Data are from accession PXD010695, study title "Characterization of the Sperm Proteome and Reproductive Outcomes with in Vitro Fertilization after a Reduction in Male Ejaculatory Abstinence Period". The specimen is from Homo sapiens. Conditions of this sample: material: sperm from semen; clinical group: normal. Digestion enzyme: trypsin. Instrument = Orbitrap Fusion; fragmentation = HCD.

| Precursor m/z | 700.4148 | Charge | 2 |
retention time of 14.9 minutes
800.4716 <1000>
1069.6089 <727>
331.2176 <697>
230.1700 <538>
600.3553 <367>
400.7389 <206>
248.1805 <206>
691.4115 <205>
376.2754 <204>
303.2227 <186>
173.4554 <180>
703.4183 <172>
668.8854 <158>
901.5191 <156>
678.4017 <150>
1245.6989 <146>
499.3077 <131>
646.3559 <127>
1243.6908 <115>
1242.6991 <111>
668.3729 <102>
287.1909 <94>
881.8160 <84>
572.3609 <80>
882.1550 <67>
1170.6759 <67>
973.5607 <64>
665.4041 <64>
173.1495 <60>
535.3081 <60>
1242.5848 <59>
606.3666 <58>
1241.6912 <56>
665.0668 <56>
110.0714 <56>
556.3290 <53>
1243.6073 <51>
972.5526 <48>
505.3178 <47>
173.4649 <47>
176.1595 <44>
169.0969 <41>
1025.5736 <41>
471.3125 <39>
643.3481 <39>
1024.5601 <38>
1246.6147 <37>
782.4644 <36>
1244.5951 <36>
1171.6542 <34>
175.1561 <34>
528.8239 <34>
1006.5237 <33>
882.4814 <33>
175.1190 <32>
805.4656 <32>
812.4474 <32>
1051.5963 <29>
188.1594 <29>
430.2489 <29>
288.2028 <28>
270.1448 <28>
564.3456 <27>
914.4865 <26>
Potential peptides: {"[TMT6plex]-TPATPPTEK[TMT6plex]": "high"}
Modified residues: a TMT 6/10/11-plex tag on the N-terminus and a TMT 6/10/11-plex tag on K9; Calculated mass: 1398.8124 Da; Source protein: Cilia- and flagella-associated protein 251 (CFAP251, Q8TBY9); Taxon: Homo sapiens; Residues the ladder does not order: none
Assignments: 169.10 internal PA, 230.17 cleaved tag, 270.14 internal PAT, 303.22 a1, 331.22 b1, 376.28 y1, 400.74 y5^2, 471.31 a3, 499.31 b3, 505.32 y2, 535.31 y8^2, 572.36 a4, 600.36 b4, 606.37 y3, 691.41 prec-H2O^2, 703.42 y4, 782.46 y5-H2O, 800.47 y5, 901.52 y6, 972.55 y7, 1024.56 b8, 1051.60 y8-H2O, 1069.61 y8